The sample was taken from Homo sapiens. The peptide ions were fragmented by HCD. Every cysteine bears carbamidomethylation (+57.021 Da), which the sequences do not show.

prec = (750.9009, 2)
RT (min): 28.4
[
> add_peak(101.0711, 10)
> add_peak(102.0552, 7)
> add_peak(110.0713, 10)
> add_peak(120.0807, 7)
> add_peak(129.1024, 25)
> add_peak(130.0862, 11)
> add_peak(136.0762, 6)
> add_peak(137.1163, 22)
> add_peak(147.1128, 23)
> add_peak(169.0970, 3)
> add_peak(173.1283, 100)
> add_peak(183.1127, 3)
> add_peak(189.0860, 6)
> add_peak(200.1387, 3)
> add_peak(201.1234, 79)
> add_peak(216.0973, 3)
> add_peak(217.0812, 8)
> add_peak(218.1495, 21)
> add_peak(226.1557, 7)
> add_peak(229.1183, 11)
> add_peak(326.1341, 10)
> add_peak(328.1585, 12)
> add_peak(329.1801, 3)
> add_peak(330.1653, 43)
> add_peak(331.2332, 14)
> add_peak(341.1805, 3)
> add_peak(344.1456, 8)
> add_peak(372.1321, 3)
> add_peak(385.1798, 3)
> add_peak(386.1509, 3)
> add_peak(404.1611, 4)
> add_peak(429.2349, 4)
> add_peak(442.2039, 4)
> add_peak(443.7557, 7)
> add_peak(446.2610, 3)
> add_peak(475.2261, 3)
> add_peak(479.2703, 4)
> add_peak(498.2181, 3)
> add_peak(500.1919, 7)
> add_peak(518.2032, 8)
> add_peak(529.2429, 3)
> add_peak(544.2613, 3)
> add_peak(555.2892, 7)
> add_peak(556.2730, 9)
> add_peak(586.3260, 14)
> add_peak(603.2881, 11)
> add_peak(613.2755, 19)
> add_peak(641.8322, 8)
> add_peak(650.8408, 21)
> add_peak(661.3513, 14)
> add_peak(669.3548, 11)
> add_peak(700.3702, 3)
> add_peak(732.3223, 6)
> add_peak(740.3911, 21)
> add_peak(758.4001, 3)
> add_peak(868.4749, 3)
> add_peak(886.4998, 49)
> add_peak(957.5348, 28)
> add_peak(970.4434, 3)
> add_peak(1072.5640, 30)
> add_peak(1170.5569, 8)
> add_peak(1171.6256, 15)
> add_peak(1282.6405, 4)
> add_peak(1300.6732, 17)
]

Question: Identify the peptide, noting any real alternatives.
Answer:
1. TVEVDAPKSQDLAK | 99%

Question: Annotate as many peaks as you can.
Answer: 173.13: a2+, 201.12: b2+, 886.50: y8+, 330.17: b3+, 1072.56: y10+, 957.53: y9+, 129.10: y1-H2O+, 147.11: y1+, 218.15: y2+, 650.84: y12++, 1300.67: y12+, 1171.63: y11+, 331.23: y3+, 661.35: y6+, 130.09: y1-NH3+, 669.35: int(PKSQDL), 229.12: int(VE), 326.13: int(EVD-H2O), 101.07: imm. Q, 556.27: int(PKSQD), 641.83: y12-H2O++, 1170.56: b11+, 344.15: int(EVD), 443.76: y8++, 226.16: int(PK), 102.06: imm. E, 429.23: b4+, 479.27: y9++, 200.14: y2-H2O+, 700.37: y13++, 446.26: y4+, 544.26: b5+, 183.11: b2-H2O+, 169.10: int(AP), 216.10: int(SQ)

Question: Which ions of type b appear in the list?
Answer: b2, b3, b4, b5 and b11.